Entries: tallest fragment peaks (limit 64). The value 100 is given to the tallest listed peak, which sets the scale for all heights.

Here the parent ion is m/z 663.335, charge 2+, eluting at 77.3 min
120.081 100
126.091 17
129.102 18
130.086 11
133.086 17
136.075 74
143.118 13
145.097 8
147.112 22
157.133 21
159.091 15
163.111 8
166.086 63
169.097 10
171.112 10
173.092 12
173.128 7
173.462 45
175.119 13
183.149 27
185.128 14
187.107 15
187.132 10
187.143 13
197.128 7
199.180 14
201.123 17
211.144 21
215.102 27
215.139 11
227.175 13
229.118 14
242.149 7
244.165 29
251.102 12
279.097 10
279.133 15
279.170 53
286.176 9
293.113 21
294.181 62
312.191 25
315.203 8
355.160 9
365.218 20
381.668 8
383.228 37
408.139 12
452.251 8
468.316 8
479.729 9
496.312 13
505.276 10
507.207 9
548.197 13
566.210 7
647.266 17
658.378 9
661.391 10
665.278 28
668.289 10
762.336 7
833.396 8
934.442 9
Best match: VDYESAPITALF, probability 99%
Chemical formula: C62H92N12O20
Theoretical neutral mass: 1324.6551 Da
Matched intensity: 47%
Bond coverage: 6 of 11
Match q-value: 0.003
Observed mass: 1324.655 Da
Stretches of unproven order: V1-D2, Y3-E4, S5-A6, I8-A10
Peak identities:
y1 +F	166.086
y2 +L	279.170
y6	661.391
b2 +VD	215.102
b4 +YE	507.207
b6 +SA	665.278
b7 +P	762.336
b6-H2O	647.266
a2	187.107
int. ITA	286.176
int. PIT-H2O	294.181
int. PIT	312.191
int. APIT	383.228
int. DYE	408.139
int. PITAL	496.312
imm F	120.081
imm Y	136.075

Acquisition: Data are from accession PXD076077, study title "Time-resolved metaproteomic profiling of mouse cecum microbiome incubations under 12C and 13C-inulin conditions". Protease for the digest: trypsin. These are HCD spectra acquired on Orbitrap Fusion.